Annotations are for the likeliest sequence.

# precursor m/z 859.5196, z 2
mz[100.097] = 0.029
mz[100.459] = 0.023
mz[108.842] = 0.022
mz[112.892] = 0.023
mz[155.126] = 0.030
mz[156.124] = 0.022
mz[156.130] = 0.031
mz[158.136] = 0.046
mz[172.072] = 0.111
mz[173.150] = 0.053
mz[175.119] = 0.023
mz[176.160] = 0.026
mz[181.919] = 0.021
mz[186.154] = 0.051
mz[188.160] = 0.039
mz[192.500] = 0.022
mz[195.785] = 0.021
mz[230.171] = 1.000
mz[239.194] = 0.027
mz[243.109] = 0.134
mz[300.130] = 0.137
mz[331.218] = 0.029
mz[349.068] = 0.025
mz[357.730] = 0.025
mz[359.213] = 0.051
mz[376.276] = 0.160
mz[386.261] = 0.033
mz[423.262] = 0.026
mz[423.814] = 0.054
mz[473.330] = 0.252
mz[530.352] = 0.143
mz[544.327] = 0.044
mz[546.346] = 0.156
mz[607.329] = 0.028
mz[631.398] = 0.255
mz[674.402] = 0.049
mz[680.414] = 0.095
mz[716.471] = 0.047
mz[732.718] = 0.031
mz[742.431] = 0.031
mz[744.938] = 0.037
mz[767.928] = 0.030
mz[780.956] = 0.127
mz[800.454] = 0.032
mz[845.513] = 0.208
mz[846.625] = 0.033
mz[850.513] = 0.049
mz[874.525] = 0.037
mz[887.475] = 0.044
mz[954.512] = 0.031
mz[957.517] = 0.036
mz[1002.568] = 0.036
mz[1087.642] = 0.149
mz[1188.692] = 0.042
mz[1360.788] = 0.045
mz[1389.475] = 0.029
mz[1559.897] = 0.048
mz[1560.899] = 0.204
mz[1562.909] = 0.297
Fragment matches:
y1 +K(+229.16): 376.28
y2 +P: 473.33
y3 +G: 530.35
y4 +T: 631.40
y7 +ELE: 1002.57
y8^2 +K(+229.16): 680.41
b1 +(+229.16)-E: 359.21
b2 +K(+229.16): 716.47
b3 +E: 845.51
b5 +LE: 1087.64
b5^2: 544.33
b6 +T: 1188.69
y5-H2O: 742.43
a1: 331.22
prec-H2O^2: 850.51
tag ion: 230.17
Top candidate: (+229.16)-EK(+229.16)ELETGPK(+229.16) (confidence 0.99)
Share of listed intensity explained: 53%; Bond coverage: 7 of 8; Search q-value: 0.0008; Protein match: Src substrate cortactin (Cttn, Q60598); Residues: 71-79; Measured neutral mass: 1717.025 Da

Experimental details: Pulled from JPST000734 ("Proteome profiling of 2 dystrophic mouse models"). This one is from Mus musculus. The sample: strain: C57BL/6 background; material: tibialis anterior muscle; health: mixed: healthy and Duchenne muscular dystrophy models; time: 16 weeks of age; multiplexed genotypes: wild type, mdx, mdx52 (3 mice each); fraction: IEF fraction 70. Digestion enzyme: trypsin. Instrument: Q Exactive; fragmentation: HCD.